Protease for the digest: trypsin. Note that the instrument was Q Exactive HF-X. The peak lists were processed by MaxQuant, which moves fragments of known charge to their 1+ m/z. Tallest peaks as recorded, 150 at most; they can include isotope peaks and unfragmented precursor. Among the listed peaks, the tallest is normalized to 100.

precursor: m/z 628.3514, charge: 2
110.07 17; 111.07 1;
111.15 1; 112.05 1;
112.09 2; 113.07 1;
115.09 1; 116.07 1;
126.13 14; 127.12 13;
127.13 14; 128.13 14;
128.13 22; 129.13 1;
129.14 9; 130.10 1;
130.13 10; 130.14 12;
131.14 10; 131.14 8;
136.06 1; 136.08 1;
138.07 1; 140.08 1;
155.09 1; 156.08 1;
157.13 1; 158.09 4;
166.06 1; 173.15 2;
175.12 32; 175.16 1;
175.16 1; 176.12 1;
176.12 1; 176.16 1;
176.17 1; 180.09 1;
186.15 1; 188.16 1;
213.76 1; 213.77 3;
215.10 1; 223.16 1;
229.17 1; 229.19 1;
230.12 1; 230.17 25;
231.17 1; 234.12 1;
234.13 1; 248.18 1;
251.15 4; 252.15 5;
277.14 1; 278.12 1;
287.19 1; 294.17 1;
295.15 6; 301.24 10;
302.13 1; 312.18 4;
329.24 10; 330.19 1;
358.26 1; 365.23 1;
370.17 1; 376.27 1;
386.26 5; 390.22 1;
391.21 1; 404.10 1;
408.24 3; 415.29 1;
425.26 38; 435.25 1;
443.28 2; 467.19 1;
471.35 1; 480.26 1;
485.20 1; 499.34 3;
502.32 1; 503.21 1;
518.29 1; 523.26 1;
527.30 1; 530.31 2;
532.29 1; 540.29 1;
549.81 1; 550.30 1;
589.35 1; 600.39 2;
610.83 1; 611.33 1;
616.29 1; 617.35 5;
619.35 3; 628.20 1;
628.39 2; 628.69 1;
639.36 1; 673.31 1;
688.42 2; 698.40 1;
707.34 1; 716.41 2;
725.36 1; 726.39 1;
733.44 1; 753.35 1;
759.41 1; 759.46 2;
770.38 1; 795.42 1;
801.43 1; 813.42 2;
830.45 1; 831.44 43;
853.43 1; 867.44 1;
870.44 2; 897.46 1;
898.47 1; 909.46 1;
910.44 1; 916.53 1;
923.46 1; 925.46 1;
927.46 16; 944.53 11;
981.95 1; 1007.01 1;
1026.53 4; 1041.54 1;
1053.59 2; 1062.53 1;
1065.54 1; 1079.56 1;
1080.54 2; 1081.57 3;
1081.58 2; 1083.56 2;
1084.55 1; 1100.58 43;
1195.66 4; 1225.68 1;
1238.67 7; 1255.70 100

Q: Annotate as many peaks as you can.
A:
m/z 175.12: y1 +R
m/z 312.18: y2 +H
m/z 425.26: y3 +L
m/z 540.29: y4 +D
m/z 639.36: y5 +V
m/z 726.39: y6 +S
m/z 813.42: y7 +S
m/z 870.44: y8 +G
m/z 927.46: y9 +G
m/z 329.24: b1 +(+229.16)-V
m/z 386.26: b2 +G
m/z 443.28: b3 +G
m/z 530.31: b4 +S
m/z 617.35: b5 +S
m/z 716.41: b6 +V
m/z 831.44: b7 +D
m/z 944.53: b8 +L
m/z 1081.58: b9 +H
m/z 158.09: y1-NH3
m/z 294.17: y2-H2O
m/z 295.15: y2-NH3
m/z 408.24: y3-NH3
m/z 523.26: y4-NH3
m/z 909.46: y9-H2O
m/z 910.44: y9-NH3
m/z 698.40: b6-H2O
m/z 532.29: b9-H2O(2+)
m/z 301.24: a1
m/z 358.26: a2
m/z 415.29: a3
m/z 502.32: a4
m/z 589.35: a5
m/z 688.42: a6
m/z 916.53: a8
m/z 1053.59: a9
m/z 619.35: parent-H2O(2+)
m/z 1255.70: parent
m/z 215.10: int. VD
m/z 223.16: int. LH-CO
m/z 251.15: int. LH
m/z 302.13: int. SVD
m/z 110.07: Imm-H
m/z 112.09: Imm-R-NH3
m/z 230.17: whole tag
m/z 126.13: reporter
m/z 127.12: reporter
m/z 127.13: reporter
m/z 128.13: reporter
m/z 128.13: reporter
m/z 129.13: reporter
m/z 129.14: reporter
m/z 130.13: reporter
m/z 130.14: reporter
m/z 131.14: reporter
m/z 131.14: reporter
m/z 111.07: Imm-H M+1
m/z 231.17: whole tag M+1

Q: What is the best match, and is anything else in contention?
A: (+229.16)-VGGSSVDLHR
Estimated confidence: 0.99

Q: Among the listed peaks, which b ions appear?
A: b1, b2, b3, b4, b5, b6, b7, b8 and b9.

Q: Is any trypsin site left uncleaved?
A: The peptide contains none.

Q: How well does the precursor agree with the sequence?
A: Against the calculated m/z of 628.3514, the error is -0.1 ppm.

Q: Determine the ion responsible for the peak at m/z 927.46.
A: Identity of m/z 927.46: y9 - the last 9 residues (GGSSVDLHR), charge 1+.